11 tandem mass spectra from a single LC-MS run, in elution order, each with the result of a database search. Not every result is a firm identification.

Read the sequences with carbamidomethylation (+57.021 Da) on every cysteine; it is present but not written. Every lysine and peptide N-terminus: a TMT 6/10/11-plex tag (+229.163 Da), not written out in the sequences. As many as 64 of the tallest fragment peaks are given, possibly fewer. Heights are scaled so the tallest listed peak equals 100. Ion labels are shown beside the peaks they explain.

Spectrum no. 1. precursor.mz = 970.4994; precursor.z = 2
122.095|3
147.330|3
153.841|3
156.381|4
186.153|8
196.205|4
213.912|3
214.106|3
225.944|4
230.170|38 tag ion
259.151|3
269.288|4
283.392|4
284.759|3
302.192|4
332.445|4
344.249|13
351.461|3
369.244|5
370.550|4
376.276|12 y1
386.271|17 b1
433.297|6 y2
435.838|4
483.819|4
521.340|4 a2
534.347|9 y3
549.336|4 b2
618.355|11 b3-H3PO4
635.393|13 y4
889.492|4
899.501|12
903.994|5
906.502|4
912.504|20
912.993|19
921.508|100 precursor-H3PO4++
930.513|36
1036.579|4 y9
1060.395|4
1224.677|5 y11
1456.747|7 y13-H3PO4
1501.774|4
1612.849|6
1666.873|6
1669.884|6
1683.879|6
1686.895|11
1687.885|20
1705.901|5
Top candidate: RYS[Phospho]TSGSSGLTTGK
Match confidence: 0.85
Competing matches: RYSTS[Phospho]GSSGLTTGK, probability 0.05
Calculated monoisotopic mass: 1938.9818 Da | Error: +1.3 ppm | Matched intensity: 47% | Backbone bonds with an ion: 8 of 13 | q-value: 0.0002 | From protein: MICOS complex subunit MIC60 (IMMT, Q16891) | Residues the ladder does not order: T4-S5, G6-L10

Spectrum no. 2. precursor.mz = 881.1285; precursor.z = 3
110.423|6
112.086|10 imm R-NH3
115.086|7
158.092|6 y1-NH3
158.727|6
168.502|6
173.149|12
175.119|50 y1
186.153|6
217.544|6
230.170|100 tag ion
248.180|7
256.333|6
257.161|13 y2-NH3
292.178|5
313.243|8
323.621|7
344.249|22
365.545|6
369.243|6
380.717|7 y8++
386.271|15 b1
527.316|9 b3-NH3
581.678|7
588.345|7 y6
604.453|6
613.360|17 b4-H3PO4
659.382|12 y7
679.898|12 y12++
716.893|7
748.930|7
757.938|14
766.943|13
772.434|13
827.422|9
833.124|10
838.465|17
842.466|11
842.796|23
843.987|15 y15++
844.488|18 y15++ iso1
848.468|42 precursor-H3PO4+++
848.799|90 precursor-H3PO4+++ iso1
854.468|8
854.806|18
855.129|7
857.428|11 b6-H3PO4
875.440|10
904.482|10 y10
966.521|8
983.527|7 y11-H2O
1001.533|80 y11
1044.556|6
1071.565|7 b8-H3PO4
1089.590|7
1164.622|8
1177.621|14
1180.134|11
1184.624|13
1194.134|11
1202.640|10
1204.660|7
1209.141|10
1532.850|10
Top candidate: RASS[Phospho]EDTLNKPGSTAASGVVR
Match confidence: 0.65
Competing matches: RAS[Phospho]SEDTLNKPGSTAASGVVR, probability 0.15; RASSEDT[Phospho]LNKPGSTAASGVVR, probability 0.15
From protein: Cytospin-B (SPECC1, Q5M775)

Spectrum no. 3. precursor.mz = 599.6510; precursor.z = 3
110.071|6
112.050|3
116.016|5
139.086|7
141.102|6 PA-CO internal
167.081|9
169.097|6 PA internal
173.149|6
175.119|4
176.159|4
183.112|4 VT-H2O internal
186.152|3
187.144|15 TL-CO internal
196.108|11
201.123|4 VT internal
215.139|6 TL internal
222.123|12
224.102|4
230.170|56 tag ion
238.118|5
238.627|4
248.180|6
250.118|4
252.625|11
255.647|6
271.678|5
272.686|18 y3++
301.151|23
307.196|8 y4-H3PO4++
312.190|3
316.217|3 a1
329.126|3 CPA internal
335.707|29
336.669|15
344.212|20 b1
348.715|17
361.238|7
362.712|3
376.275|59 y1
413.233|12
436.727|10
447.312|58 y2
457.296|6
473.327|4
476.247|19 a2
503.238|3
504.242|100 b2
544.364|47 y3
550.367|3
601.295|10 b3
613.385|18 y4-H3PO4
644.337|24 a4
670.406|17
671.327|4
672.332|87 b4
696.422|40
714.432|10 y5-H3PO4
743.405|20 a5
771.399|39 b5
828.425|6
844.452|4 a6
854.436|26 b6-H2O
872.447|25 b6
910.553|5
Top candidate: NCPAVTLTS[Phospho]PAK
Match confidence: 0.98
Calculated monoisotopic mass: 1795.9309 Da | Error: +0.1 ppm | Matched intensity: 68% | Backbone bonds with an ion: 9 of 11 | From protein: Transcription factor 20 (TCF20, Q9UGU0) | Residues the ladder does not order: L7-S9

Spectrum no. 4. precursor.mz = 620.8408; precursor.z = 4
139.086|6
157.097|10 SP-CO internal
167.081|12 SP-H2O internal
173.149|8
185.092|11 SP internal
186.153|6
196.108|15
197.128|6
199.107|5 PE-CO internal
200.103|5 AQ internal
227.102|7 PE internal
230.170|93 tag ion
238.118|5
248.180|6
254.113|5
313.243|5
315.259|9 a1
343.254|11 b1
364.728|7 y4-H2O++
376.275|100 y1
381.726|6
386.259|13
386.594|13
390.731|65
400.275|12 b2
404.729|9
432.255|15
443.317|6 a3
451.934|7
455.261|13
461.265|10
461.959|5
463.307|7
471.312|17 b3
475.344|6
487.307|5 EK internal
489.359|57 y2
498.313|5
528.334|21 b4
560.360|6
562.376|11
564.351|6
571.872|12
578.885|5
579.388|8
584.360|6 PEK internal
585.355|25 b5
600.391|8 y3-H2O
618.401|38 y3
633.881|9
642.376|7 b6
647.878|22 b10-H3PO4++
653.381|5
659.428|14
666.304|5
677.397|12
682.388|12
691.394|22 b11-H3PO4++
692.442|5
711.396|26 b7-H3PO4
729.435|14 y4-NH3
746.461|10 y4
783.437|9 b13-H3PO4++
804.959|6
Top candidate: LGAGGGS[Phospho]PEKSPSAQELK
Match confidence: 0.95
Calculated monoisotopic mass: 2479.3292 Da | Error: +2.0 ppm | Matched intensity: 62% | Backbone bonds with an ion: 10 of 17 | From protein: E3 ubiquitin-protein ligase CHIP (STUB1, Q9UNE7) | Residues the ladder does not order: S7-A14

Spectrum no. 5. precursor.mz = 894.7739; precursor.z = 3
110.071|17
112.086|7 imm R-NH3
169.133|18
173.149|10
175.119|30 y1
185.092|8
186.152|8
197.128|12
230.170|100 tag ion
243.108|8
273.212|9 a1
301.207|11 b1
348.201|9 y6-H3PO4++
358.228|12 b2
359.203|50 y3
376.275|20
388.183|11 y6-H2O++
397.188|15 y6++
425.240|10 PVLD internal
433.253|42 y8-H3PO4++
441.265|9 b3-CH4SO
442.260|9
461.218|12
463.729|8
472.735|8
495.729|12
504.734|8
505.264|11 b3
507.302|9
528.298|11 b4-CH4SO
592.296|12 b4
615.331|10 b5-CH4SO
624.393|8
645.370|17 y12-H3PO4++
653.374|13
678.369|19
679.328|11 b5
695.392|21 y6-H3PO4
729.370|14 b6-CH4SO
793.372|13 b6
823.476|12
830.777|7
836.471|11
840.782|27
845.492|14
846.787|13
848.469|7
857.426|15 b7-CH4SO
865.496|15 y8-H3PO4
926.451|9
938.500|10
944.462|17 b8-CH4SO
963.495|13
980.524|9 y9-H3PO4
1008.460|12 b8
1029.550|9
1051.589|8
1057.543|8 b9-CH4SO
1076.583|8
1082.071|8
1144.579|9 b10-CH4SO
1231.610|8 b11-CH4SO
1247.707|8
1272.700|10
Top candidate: AGM[Oxidation]SSNQSISSPVLDAVPRT[Phospho]PSR
Match confidence: 0.98
Calculated monoisotopic mass: 2681.3047 Da | Error: -1.8 ppm | Matched intensity: 58% | Backbone bonds with an ion: 10 of 22 | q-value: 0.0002 | From protein: Serine/arginine repetitive matrix protein 2 (SRRM2, Q9UQ35) | Residues the ladder does not order: Q7-S8, I9-V17, P18-T20, P21-S22

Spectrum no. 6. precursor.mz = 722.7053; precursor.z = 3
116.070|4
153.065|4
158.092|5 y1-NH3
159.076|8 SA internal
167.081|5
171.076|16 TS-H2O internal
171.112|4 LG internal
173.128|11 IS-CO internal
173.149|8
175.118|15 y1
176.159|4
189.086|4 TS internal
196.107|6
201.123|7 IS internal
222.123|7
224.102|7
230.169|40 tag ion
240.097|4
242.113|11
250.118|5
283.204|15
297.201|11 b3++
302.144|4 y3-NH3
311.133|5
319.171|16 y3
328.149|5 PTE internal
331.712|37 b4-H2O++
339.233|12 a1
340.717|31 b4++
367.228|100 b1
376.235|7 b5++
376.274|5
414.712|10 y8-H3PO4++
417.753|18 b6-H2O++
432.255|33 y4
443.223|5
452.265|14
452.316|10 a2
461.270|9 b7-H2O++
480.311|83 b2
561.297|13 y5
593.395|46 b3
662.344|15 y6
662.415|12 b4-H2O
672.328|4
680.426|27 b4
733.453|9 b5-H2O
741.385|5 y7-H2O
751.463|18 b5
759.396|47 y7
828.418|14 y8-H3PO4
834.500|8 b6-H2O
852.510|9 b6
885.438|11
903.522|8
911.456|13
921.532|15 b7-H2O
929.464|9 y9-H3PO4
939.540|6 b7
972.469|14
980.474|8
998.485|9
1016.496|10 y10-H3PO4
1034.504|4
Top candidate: HIISATSLSTS[Phospho]PTELGSR
Match confidence: 0.95
Calculated monoisotopic mass: 2165.0932 Da | Error: +0.4 ppm | Matched intensity: 81% | Backbone bonds with an ion: 13 of 17 | From protein: Protein PRRC2B (PRRC2B, Q5JSZ5) | Residues the ladder does not order: L8-S11, G16-S17

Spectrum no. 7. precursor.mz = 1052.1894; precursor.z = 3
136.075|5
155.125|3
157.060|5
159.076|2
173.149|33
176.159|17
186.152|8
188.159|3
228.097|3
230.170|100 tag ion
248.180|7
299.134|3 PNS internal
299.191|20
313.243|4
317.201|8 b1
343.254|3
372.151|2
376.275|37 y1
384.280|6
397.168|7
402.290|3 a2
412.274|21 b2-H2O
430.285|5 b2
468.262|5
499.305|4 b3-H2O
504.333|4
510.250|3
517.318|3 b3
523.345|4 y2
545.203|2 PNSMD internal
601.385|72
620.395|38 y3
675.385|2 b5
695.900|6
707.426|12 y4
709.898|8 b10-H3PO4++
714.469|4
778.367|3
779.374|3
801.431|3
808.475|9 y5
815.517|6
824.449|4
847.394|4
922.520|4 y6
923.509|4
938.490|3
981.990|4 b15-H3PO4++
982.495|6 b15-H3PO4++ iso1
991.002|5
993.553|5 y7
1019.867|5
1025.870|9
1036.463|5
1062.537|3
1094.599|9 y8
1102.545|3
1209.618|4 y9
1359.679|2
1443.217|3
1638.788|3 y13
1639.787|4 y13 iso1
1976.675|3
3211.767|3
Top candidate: SISGTS[Phospho]TSEKPNSMDTANTSPFK
Match confidence: 0.45
Competing matches: SISGTST[Phospho]SEKPNSMDTANTSPFK, probability 0.25; SISGTSTS[Phospho]EKPNSMDTANTSPFK, probability 0.20
From protein: Ras GTPase-activating protein nGAP (RASAL2, Q9UJF2)

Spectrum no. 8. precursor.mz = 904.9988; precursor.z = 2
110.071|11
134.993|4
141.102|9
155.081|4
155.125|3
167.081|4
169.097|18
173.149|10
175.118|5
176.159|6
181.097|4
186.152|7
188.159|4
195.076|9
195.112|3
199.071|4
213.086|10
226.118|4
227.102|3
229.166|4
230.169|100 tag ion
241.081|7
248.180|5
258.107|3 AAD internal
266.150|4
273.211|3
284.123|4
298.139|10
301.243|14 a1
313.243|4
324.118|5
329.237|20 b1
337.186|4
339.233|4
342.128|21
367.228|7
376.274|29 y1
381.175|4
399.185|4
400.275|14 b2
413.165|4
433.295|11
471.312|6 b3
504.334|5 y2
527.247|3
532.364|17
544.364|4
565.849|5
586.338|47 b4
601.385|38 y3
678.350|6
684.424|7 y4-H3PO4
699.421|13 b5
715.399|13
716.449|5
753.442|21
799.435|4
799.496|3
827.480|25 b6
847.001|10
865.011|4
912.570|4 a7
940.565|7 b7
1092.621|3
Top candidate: VAADLQLST[Phospho]PQK
Match confidence: 0.90
Competing matches: VAADLQLS[Phospho]TPQK, probability 0.05
Calculated monoisotopic mass: 1807.9851 Da | Error: -1.1 ppm | Matched intensity: 51% | Backbone bonds with an ion: 10 of 11 | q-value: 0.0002 | From protein: Zinc finger protein 644 (ZNF644, Q9H582) | Residues the ladder does not order: S8-T9

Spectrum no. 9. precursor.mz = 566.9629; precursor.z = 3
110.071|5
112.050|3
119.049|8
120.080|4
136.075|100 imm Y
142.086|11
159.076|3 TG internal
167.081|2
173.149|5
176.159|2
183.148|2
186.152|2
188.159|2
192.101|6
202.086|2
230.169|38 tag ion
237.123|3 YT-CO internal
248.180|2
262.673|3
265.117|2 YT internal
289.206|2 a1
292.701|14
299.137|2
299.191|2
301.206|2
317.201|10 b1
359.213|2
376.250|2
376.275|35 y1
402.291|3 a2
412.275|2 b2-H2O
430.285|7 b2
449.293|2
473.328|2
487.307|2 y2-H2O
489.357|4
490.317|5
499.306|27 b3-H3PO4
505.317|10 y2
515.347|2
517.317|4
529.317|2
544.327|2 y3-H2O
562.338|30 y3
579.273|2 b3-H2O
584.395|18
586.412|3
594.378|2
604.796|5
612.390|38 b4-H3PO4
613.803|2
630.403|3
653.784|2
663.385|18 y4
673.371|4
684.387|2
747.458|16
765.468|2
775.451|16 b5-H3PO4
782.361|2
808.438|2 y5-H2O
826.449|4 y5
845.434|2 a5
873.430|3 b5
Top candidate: SIS[Phospho]LYYTGEK
Match confidence: 0.95
Competing matches: SISLY[Phospho]YTGEK, probability 0.05
Calculated monoisotopic mass: 1697.8683 Da | Error: -0.8 ppm | Matched intensity: 69% | Backbone bonds with an ion: 7 of 9 | From protein: Nucleolin (NCL, P19338) | Residues the ladder does not order: S3-Y5

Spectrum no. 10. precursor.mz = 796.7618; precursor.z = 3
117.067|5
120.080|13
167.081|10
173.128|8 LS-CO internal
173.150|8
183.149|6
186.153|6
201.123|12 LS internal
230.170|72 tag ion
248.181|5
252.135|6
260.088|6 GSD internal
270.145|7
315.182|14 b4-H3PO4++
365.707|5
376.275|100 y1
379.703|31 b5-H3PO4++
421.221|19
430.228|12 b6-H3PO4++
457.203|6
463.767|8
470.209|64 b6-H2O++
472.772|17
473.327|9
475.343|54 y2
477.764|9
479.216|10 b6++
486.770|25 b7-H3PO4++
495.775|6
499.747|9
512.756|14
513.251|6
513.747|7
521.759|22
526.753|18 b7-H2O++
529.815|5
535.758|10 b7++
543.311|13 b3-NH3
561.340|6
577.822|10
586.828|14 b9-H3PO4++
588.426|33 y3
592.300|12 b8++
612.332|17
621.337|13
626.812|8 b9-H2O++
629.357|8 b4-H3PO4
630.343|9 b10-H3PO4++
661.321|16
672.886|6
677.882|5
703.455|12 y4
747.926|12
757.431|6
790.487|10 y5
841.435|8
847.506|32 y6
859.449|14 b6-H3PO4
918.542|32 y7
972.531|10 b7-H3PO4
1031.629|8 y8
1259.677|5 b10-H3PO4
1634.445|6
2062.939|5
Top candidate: RSSS[Phospho]ETILSSLAGSDIVK
Match confidence: 0.65
Competing matches: RSS[Phospho]SETILSSLAGSDIVK, probability 0.20; RS[Phospho]SSETILSSLAGSDIVK, probability 0.10
From protein: Cerebellar degeneration-related protein 2 (CDR2, Q01850)

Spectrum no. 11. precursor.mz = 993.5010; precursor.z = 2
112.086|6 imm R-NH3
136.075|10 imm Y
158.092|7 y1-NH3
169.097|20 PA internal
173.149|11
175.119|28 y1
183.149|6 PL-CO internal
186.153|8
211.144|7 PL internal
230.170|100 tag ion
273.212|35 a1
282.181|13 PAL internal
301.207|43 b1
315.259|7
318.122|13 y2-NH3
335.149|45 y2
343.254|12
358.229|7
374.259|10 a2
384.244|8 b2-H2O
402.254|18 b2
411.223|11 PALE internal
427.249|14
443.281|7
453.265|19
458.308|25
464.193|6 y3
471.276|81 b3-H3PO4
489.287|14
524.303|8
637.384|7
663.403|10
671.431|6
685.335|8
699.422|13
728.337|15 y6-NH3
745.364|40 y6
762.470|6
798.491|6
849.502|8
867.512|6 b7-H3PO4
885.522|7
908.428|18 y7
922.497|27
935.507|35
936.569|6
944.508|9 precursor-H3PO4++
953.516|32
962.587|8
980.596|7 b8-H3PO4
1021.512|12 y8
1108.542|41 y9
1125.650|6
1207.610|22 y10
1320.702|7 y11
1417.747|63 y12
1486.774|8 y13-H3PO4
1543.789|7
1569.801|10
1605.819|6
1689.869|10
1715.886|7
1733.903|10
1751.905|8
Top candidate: ATS[Phospho]PLVSLYPALECR
Match confidence: 0.95
Calculated monoisotopic mass: 1984.9896 Da | Error: -1.1 ppm | Matched intensity: 66% | Backbone bonds with an ion: 12 of 14 | From protein: OTU domain-containing protein 5 (OTUD5, Q96G74) | Residues the ladder does not order: P10-L12

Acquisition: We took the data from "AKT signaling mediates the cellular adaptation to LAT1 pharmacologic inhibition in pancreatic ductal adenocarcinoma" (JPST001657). The sample material stems from Homo sapiens. The proteins underwent trypsin digestion. Instrument for these spectra: Q Exactive.